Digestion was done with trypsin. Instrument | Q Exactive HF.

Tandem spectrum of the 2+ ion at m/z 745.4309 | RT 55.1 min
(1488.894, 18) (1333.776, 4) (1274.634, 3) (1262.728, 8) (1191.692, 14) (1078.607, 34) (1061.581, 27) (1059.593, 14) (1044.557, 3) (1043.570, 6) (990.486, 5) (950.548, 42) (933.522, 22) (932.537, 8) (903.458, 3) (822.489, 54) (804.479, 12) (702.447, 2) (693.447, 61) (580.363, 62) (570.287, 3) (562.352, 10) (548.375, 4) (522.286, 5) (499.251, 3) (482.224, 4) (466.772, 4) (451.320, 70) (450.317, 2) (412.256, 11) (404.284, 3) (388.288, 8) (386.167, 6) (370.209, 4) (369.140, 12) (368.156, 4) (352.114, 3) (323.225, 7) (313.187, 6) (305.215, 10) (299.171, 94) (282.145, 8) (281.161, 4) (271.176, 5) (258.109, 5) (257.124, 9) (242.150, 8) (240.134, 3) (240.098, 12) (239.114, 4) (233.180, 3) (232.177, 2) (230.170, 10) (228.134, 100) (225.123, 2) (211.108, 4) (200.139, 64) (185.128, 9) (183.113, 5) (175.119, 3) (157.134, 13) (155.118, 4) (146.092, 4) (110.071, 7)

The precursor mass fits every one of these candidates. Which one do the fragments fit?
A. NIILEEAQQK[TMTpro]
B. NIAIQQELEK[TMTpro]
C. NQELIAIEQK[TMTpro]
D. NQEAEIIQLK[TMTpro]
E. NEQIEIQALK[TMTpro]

B fits best. Matched fragment ions of the b and y series: 3 for A, 11 for B, 1 for C, 1 for D and 1 for E.

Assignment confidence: firm, 99%
Peaks accounted for:
157.134	internal IA-CO
185.128	internal IA
200.139	a2
211.108	b2-NH3
228.134	b2
240.098	internal QE-H2O
242.150	internal IQ
257.124	internal QQ
258.109	internal QE
271.176	a3
281.161	b3-H2O
282.145	b3-NH3
299.171	b3
305.215	cleaved tag
313.187	internal AIQ
368.156	internal QQE-H2O
370.209	internal IQQ
386.167	internal QQE
412.256	b4
451.320	y1
466.772	y5-H2O²⁺
499.251	internal IQQE
562.352	y2-H2O
580.363	y2
693.447	y3
804.479	y4-H2O
822.489	y4
932.537	y5-H2O
933.522	y5-NH3
950.548	y5
1061.581	y6-NH3
1078.607	y6
1191.692	y7
1262.728	y8